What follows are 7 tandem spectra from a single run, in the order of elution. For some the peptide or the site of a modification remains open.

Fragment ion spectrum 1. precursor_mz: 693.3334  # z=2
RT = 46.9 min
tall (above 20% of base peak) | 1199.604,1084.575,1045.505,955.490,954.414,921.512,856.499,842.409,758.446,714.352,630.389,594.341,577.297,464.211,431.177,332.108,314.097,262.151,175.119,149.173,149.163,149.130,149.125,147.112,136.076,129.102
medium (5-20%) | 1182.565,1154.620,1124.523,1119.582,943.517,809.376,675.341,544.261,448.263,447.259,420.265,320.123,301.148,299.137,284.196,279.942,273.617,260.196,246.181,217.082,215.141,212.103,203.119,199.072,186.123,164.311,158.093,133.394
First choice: DTDVLQHLSDSR
Confidence: very high
Modified residues: none; Precursor error: -4.3 ppm; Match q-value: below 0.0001; Protein match: Carnitine O-palmitoyltransferase 1, muscle isoform (CPT1B, Q92523); Order not shown by the fragments: D1-T2, S9-D10
Identified fragments:
158.093 y1-NH3+
175.119 y1+
199.072 b2-H2O+
217.082 b2+
262.151 y2+
314.097 b3-H2O+
332.108 b3+
431.177 b4+
464.211 y4+
544.261 b5+
577.297 y5+
714.352 y6+
809.376 b7+
842.409 y7+
955.490 y8+
1124.523 b10+

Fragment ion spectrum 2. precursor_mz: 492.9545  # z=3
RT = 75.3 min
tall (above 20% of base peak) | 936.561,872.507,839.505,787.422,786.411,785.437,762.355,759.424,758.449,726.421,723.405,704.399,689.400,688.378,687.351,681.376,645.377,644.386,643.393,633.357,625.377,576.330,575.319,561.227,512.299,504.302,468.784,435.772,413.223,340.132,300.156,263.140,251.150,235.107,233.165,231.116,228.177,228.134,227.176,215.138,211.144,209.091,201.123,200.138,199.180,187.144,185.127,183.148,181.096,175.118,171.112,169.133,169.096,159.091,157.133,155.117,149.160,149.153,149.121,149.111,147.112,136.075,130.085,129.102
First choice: ADLAVAPLTITHVR
Confidence: very high
Modified residues: none; Precursor error: -2.9 ppm; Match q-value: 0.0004; Protein match: Glutamate receptor ionotropic, kainate 3 (GRIK3, Q13003); Order not shown by the fragments: A1-L3, A4-V5, T11-V13
Identified fragments:
175.118 y1+
300.156 b3+
468.784 y8++
504.302 y9++
512.299 y4+
625.377 y5+
726.421 y6+
839.505 y7+
936.561 y8+

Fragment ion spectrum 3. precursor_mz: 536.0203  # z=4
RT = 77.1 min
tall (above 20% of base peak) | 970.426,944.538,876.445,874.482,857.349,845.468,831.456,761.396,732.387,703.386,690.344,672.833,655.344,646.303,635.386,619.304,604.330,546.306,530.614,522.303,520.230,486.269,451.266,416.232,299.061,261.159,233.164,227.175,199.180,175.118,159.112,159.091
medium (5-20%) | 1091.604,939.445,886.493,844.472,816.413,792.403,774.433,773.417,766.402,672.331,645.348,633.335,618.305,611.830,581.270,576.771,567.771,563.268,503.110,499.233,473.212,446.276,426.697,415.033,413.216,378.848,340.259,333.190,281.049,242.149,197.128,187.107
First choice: HSTFHGEDKLISVEDLWK
Confidence: high
Modified residues: none; Precursor error: -3.2 ppm; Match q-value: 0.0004; Protein match: Stromal interaction molecule 1 (STIM1, Q13586); Order not shown by the fragments: H1-F4, G6-K9, S12-V13, E14-D15, W17-K18
Identified fragments:
159.091 imm. W
333.190 y2+
446.276 y3+
473.212 b4+
520.230 b9++
567.771 b10-H2O++
576.771 b10++
672.331 y5-H2O+
690.344 y5+
766.402 y13++
876.445 y7+
Looks chimeric with: QAVSMFLGAVEEAKK [z=3] - y5+ 604.330, y7+ 774.433, y8+ 831.456, y9+ 944.538, y10+ 1091.604

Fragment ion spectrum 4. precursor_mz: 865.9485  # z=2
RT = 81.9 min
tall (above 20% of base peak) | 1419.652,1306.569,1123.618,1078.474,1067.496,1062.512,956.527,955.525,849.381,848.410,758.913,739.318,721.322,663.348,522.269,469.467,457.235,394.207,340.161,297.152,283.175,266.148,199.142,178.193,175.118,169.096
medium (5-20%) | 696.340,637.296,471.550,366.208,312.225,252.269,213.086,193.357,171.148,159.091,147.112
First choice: VVILDEPTAGVDPYSR
Confidence: high
Modified residues: none; Precursor error: -3.6 ppm; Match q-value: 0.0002; Protein match: Phospholipid-transporting ATPase ABCA1 (ABCA1, O95477); Order not shown by the fragments: D5-E6, P7-V11, P13-S15
Identified fragments:
171.148 a2+
175.118 y1+
199.142 b2+
312.225 b3+
522.269 y4+
637.296 y5+
1062.512 y10+
1306.569 y12+
1419.652 y13+
Looks chimeric with: DPPAETQPQNPPAQPAPNAWQVIK [z=3] - y1+ 147.112, b2+ 213.086, b7+ 739.318, y8+ 955.525, b10+ 1078.474, y10+ 1123.618

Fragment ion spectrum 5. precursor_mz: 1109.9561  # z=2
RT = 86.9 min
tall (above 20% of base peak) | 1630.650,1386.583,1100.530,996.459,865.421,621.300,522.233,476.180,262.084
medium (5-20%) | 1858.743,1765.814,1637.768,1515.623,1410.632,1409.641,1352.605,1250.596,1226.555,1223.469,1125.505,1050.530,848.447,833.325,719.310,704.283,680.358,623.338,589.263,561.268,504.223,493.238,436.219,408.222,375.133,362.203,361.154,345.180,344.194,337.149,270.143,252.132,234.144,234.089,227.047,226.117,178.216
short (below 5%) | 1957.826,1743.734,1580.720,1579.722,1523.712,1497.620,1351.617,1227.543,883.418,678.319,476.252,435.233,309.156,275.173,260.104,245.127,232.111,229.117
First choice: TC(+57.02)VDIDEC(+57.02)TEMPFVC(+57.02)SQK
Confidence: very high
Modified residues: carbamidomethylation on C2, carbamidomethylation on C8 and carbamidomethylation on C15; Precursor error: -3.3 ppm; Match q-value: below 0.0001; Protein match: Low-density lipoprotein receptor-related protein 2 (LRP2, P98164); Order not shown by the fragments: T1-C2, P12-F13, Q17-K18
Identified fragments:
229.117 internal-DI
232.111 internal-C(+57.02)V-CO
234.089 a2+
245.127 internal-PF
260.104 internal-C(+57.02)V
262.084 b2+
275.173 y2+
344.194 y3-H2O+
345.180 y3-NH3+
361.154 b3+
362.203 y3+
375.133 internal-C(+57.02)VD
476.180 b4+
504.223 y4-H2O+
522.233 y4+
561.268 a5+
589.263 b5+
621.300 y5+
704.283 b6+
833.325 b7+
865.421 y7+
996.459 y8+
1125.505 y9+
1226.555 y10+
1386.583 y11+
1497.620 y12-H2O+
1515.623 y12+
1630.650 y13+
1743.734 y14+
1858.743 y15+
1957.826 y16+

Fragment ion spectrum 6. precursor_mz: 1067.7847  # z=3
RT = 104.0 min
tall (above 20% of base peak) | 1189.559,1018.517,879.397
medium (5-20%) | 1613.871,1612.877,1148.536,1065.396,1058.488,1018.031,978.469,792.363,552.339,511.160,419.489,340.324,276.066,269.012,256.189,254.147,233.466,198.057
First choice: AESQC(+57.02)LC(+57.02)PSGWAGAYC(+57.02)DVPNVSC(+57.02)DIAASR
Confidence: low
Identified fragments:
276.066 internal-C(+57.02)D
792.363 y7+
879.397 y8+
978.469 y9+
1189.559 y11+

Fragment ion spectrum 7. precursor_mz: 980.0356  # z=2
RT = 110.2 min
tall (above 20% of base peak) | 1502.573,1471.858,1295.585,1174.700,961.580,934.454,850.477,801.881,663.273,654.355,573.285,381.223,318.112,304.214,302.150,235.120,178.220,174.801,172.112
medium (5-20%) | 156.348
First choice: GIMADPTVNVPLLGTVPHK
Confidence: high
Modified residues: none; Precursor error: -4.7 ppm; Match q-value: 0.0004; Protein match: Wnt inhibitory factor 1 (WIF1, Q9Y5W5); Order not shown by the fragments: G1-M3, A4-D5, P6-V8, N9-V10, P11-V16, P17-K19
Identified fragments:
302.150 b3+
318.112 internal-MAD
381.223 y3+
961.580 y9+
1174.700 y11+
1471.858 y14+

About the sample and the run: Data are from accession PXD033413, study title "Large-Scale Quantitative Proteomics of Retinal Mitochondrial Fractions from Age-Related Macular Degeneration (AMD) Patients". Organism of origin: Homo sapiens. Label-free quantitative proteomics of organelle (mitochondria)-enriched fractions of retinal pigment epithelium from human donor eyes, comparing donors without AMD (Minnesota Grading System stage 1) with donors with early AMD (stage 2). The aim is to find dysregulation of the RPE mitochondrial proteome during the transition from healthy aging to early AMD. Recorded for this sample: material: retinal pigment epithelium, organelle-enriched fraction; clinical group: early AMD (Minnesota Grading System stage 2). Proteins were subjected to digestion with trypsin. Instrument | Orbitrap Fusion Lumos.